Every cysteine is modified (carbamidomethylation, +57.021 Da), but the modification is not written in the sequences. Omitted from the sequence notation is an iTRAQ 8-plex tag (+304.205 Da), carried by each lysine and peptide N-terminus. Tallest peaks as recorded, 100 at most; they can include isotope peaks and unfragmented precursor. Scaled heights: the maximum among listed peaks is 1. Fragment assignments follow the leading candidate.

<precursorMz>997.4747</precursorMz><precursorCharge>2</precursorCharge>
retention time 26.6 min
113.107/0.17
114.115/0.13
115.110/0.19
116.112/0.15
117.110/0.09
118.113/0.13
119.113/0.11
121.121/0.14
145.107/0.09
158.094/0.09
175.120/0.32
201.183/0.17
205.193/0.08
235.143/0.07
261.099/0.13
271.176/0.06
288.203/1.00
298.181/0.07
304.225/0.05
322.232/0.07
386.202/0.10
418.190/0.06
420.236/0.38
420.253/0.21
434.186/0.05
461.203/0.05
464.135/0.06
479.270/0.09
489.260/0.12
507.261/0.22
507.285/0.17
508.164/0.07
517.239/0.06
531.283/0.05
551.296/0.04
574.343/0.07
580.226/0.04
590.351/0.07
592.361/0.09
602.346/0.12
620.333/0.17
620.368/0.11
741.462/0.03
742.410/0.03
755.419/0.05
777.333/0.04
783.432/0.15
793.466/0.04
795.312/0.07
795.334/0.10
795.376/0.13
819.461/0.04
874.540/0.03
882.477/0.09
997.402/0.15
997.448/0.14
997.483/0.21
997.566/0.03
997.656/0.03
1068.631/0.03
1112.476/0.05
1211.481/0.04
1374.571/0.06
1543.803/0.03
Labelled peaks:
- 175.120: y_1 +R
- 288.203: y_2 +I
- 795.334: y_6
- 1211.481: y_10
- 1374.571: y_11 +Y
- 420.236: b_1 +D
- 507.261: b_2 +S
- 620.368: b_3 +L
- 783.432: b_4 +Y
- 882.477: b_5 +V
- 158.094: y_1-NH3
- 271.176: y_2-NH3
- 386.202: y_3-NH3
- 517.239: y_4-NH3
- 777.333: y_6-H2O
- 489.260: b_2-H2O
- 602.346: b_3-H2O
- 479.270: a_2
- 592.361: a_3
- 755.419: a_4
- 461.203: internal TMDI
- 113.107: tag reporter
- 114.115: tag reporter
- 115.110: tag reporter
- 116.112: tag reporter
- 117.110: tag reporter
- 118.113: tag reporter
- 119.113: tag reporter
- 121.121: tag reporter
Possible sequences:
- DSLYVDSDCTMDIR - 99%
Mods: only the fixed ones; Explained intensity: 62%; Bonds covered: 8 of 13; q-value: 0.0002; Organism: Rattus norvegicus; Measured neutral mass: 1992.935 Da; Order not fixed by the main ion series: D6-D8, C9-D12

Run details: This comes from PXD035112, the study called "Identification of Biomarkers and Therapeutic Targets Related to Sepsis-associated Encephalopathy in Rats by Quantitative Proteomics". Biological source: Rattus norvegicus. The sample: strain: Sprague-Dawley; material: whole brain tissue; time: 24 h after surgery; mixed groups: cecal ligation and puncture sepsis and sham surgery. Proteolytic enzyme: trypsin. Instrument for these spectra: TripleTOF 5600.